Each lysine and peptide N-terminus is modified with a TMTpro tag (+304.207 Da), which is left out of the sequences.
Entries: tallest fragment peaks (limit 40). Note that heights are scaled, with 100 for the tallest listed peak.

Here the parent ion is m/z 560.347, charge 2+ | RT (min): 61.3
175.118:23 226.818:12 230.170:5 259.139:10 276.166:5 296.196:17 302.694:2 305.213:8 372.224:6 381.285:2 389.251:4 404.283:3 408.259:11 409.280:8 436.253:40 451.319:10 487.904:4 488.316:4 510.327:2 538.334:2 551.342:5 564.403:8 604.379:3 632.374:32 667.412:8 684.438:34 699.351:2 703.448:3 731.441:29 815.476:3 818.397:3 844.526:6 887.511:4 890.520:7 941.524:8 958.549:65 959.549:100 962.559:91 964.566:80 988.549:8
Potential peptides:
* MPVVITR (confidence 0.99)
Modified residues: only the fixed ones
Calculated mass: 1118.6806 Da
Share of listed intensity explained: 38%
From protein: dTDP-glucose 4,6-dehydratase (rmlB, Q6MLY4)
Measured neutral mass: 1118.679 Da
Ions assigned: {"b1": 436.253, "y6": 684.438, "b3": 632.374, "b4": 731.441, "y1": 175.118, "int(PVV)": 296.196, "a1": 408.259, "y2-17": 259.139, "y6-17": 667.412, "intact tag": 305.213, "int(PVVI)": 409.280, "b5": 844.526, "y3-17": 372.224, "precursor-18^2+": 551.342, "y2": 276.166, "y3": 389.251, "y4": 488.316, "a4": 703.448, "a3": 604.379, "int(PVVIT)": 510.327}

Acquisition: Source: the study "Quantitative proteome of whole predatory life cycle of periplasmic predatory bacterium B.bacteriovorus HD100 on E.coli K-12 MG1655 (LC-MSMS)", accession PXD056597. This sample is of Bdellovibrio bacteriovorus HD100 origin. The sample: strain: HD100 and K-12 MG1655; material: cell pellet; genotype: wild type; medium: Ca/HEPES buffer. The sample was digested using trypsin. These spectra were measured on Orbitrap Fusion Lumos.